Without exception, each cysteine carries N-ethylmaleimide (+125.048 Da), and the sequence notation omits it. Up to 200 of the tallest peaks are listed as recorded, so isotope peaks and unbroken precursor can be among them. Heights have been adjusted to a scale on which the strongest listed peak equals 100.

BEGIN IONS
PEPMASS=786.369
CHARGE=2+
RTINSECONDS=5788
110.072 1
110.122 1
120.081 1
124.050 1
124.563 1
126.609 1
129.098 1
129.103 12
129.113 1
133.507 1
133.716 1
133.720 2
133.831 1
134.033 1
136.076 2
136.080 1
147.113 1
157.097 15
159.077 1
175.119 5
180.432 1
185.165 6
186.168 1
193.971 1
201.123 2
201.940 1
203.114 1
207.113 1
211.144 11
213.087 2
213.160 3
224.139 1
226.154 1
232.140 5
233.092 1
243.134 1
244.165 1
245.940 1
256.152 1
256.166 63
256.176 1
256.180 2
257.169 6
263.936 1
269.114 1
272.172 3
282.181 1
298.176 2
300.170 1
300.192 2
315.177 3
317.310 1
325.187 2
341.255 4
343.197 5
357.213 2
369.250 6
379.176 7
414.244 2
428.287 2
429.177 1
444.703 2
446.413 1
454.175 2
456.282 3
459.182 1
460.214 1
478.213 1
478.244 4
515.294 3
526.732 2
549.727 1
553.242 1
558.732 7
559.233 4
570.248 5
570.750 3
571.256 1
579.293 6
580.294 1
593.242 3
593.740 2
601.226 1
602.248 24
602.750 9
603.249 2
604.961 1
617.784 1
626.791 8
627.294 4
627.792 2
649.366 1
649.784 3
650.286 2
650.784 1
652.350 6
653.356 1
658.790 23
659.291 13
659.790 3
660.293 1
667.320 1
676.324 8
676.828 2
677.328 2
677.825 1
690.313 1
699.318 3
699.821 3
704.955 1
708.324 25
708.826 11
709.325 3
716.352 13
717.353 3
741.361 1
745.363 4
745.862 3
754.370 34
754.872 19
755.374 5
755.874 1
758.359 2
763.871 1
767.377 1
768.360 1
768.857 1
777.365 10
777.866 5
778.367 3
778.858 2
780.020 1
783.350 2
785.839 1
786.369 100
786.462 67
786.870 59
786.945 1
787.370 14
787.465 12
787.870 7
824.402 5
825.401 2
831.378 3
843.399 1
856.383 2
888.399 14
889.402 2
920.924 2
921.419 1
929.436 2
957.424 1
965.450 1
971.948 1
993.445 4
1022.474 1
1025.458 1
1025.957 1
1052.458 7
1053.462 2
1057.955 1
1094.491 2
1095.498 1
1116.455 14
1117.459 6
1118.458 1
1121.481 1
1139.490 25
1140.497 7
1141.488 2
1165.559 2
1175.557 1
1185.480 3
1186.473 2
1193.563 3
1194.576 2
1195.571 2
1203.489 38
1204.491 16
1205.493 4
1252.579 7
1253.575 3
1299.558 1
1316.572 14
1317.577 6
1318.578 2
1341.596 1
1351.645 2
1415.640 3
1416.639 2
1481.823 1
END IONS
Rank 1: GVVISCGDHTVM[Oxidation]GR
Probability: 0.99
Elemental formula: C64H106N20O22S2 | Matched intensity: 81% | Cleavages seen: 12 of 13 | Observed mass: 1570.723 Da | Residues whose order the peaks leave open: G1-V2
Peaks accounted for:
  786.369 prec^2
  256.166 b3
  786.870 prec^2 M+1
  1203.489 y10
  754.370 prec-64^2
  1139.490 y10-64
  708.324 y12^2
  602.248 y10^2
  658.790 y11^2
  754.872 prec-64^2 M+1
  1204.491 y10 M+1
  157.097 b2
  1316.572 y11
  1116.455 y9
  787.370 prec^2 M+2
  888.399 y8
  659.291 y11^2 M+1
  716.352 y6
  129.103 a2
  708.826 y12^2 M+1
  777.365 prec-18^2
  602.750 y10^2 M+1
  676.324 y12-64^2
  626.791 y11-64^2
  379.176 y3
  1252.579 y11-64
  558.732 y9^2
  1052.458 y9-64
  1140.497 y10-64 M+1
  787.870 prec^2 M+3
  257.169 b3 M+1
  1317.577 y11 M+1
  185.165 internal VI-28
  579.293 y5
  369.250 b4
  1117.459 y9 M+1
  652.350 y6-64
  175.119 y1
  570.248 y10-64^2
  755.374 prec-64^2 M+2
  777.866 prec-18^2 M+1
  824.402 y8-64
  232.140 y2
  627.294 y11-64^2 M+1
  993.445 b9
  478.244 y4
  341.255 a4
  1205.493 y10 M+2
  559.233 y9^2 M+1
  1185.480 y10-18
  315.177 y3-64
  515.294 y5-64
  456.282 b5
  570.750 y10-64^2 M+1
  709.325 y12^2 M+2
  649.784 y11-18^2
  1253.575 y11-64 M+1
  659.790 y11^2 M+2
  213.160 internal VI
  699.821 b13^2 M+1
  593.242 y10-18^2
  699.318 b13^2
  1193.563 b11
  778.367 prec-18^2 M+2
  717.353 y6 M+1
  831.378 y7
  1415.640 y12
  889.402 y8 M+1
  1186.473 y10-18 M+1
  1094.491 b10
  201.123 internal IS
  825.401 y8-64 M+1
  856.383 b8
  1195.571 b11 M+2
  1318.578 y11 M+2
  650.286 y11-18^2 M+1
  300.192 internal VIS
  1194.576 b11 M+1
  676.828 y12-64^2 M+1
  1053.462 y9-64 M+1
  526.732 y9-64^2
  603.249 y10^2 M+2
  1351.645 y12-64
  428.287 a5
  1416.639 y12 M+1
  627.792 y11-64^2 M+2
  444.703 y8^2
  593.740 y10-18^2 M+1
  677.328 y12-64^2 M+2
  414.244 y4-64
  767.377 y7-64
  755.874 prec-64^2 M+3
  965.450 a9
  1118.458 y9 M+2
  549.727 y9-18^2
  650.784 y11-18^2 M+2
  429.177 internal ISC
  660.293 y11^2 M+3
  677.825 y12-64^2 M+3
  1175.557 b11-18
  690.313 b13-18^2
  653.356 y6-64 M+1
  1095.498 b10 M+1
  571.256 y10-64^2 M+2
  741.361 b7
  580.294 y5 M+1
  110.072 Imm-H
  282.181 internal VIS-18
  186.168 internal VI-28 M+1
  129.113 Imm-R

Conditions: The analysed material came from Drosophila melanogaster. The sample: strain: S2R+; material: cells; genotype: control knockdown (lacZ dsRNA). Protein cleavage by trypsin. The spectra come from Q Exactive Plus, and fragmentation was by HCD.